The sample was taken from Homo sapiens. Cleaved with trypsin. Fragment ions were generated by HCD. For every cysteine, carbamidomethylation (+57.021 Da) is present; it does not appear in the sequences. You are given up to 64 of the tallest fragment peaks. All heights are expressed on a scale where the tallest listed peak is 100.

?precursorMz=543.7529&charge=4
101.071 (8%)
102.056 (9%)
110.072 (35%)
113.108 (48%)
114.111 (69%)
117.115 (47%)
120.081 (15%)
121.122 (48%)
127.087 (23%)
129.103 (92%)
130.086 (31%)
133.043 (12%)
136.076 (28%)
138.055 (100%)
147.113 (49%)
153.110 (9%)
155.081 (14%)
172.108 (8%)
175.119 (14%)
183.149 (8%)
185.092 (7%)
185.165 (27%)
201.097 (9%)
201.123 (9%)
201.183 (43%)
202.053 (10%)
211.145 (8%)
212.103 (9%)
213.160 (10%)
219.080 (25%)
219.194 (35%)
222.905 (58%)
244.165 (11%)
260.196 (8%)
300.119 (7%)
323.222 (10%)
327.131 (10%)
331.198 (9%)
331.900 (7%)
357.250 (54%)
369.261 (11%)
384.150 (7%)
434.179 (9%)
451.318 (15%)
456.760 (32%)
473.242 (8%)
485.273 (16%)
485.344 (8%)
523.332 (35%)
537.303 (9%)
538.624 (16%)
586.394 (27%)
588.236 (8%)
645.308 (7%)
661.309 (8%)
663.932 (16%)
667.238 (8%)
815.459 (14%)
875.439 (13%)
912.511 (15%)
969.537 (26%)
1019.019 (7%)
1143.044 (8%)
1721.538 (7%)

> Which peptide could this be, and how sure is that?
AM(ox)EEMHGQCLGPNDTKPIK
Confidence: 0.98

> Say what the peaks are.
| m/z | ion |
|---|---|
| 101.071 | imm Q |
| 102.056 | imm E |
| 110.072 | imm H |
| 129.103 | y1-H2O |
| 130.086 | y1-NH3 |
| 133.043 | imm C(cam) |
| 147.113 | y1 |
| 155.081 | b2-CH4SO |
| 219.080 | b2 |
| 260.196 | y2 |
| 327.131 | int(PND) |
| 357.250 | y3 |
| 384.150 | int(GPND) |
| 456.760 | y8++ |
| 485.273 | y9++ |
| 485.344 | y4 |
| 586.394 | y5 |
| 815.459 | y7 |
| 912.511 | y8 |
| 969.537 | y9 |

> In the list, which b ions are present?
b2.

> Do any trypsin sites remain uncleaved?
No site was missed.